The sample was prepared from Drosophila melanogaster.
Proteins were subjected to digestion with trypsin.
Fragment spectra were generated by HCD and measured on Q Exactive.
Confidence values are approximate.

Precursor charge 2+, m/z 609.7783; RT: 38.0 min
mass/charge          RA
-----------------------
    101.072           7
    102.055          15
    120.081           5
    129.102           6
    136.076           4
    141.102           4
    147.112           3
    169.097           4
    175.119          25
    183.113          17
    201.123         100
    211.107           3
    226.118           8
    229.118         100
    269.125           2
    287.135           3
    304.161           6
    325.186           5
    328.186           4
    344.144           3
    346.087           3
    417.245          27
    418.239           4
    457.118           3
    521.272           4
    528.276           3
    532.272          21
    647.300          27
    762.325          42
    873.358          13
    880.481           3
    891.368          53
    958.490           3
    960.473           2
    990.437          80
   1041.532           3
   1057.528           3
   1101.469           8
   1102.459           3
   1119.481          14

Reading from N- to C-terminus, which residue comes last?
The residue is arginine (R).

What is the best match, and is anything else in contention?
- VEVEDDDLER | 99%

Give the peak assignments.
102.055: immonium E
175.119: y1
201.123: a2
211.107: b2-H2O
229.118: b2
287.135: y2-NH3
304.161: y2
328.186: b3
344.144: internal VED
346.087: internal DDD
417.245: y3
532.272: y4
647.300: y5
762.325: y6
873.358: y7-H2O
891.368: y7
990.437: y8
1101.469: y9-H2O
1102.459: y9-NH3
1119.481: y9

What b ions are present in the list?
b2 and b3.

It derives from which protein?
LD23187p (Dmel\CG6686, Q95TU2), residues 647 to 656; number of other genes with the same peptide: 1.

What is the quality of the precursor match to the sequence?
The expected m/z is 609.7779, making the error +0.7 ppm.

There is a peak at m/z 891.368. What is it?
At m/z 891.368 the ion is y7, which denotes the last 7 residues (EDDDLER), charge 1+.